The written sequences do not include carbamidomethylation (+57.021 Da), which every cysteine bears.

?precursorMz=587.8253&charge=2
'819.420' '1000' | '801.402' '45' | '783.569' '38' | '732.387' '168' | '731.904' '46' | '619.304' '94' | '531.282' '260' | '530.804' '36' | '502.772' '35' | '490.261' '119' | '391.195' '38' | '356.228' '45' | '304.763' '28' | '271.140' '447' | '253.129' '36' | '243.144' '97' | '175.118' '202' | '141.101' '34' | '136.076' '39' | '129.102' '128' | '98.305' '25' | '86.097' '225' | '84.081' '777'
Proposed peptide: LK[+114.0429]SLEVSER 99%
Error: +0.6 ppm
Cleavages seen: 7 of 8
Protein match: cAMP-dependent protein kinase type II-beta regulatory subunit (Prkar2b, P31324)
Protein's organism: Mus musculus
Precursor neutral mass: 1173.636 Da
Termini: one end was not made by the enzyme
Stretches of unproven order: S7-E8
Assignments:
'819.420' '1000' [y7] | '801.402' '45' [y7-H2O] | '783.569' '38' [unassigned] | '732.387' '168' [y6] | '731.904' '46' [unassigned] | '619.304' '94' [y5] | '531.282' '260' [y8 2+] | '530.804' '36' [unassigned] | '502.772' '35' [unassigned] | '490.261' '119' [y4] | '391.195' '38' [y3] | '356.228' '45' [b2] | '304.763' '28' [unassigned] | '271.140' '447' [unassigned] | '253.129' '36' [unassigned] | '243.144' '97' [unassigned] | '175.118' '202' [y1] | '141.101' '34' [unassigned] | '136.076' '39' [unassigned] | '129.102' '128' [unassigned] | '98.305' '25' [unassigned] | '86.097' '225' [imm L/I] | '84.081' '777' [unassigned]

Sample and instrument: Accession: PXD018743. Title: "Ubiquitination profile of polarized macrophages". The sample derives from Mus musculus. The study profiles protein ubiquitination in mouse macrophages polarized by different stimuli. Macrophages treated with PBS (control), LPS (pro-inflammatory) or IL-4 (alternative stimulation) were subjected to ubiquitin-remnant (K-ε-GG) peptide enrichment and label-free LC-MS/MS, one run per condition. Proteins were cut into peptides with trypsin. Instrument: Q Exactive (fragmentation by HCD).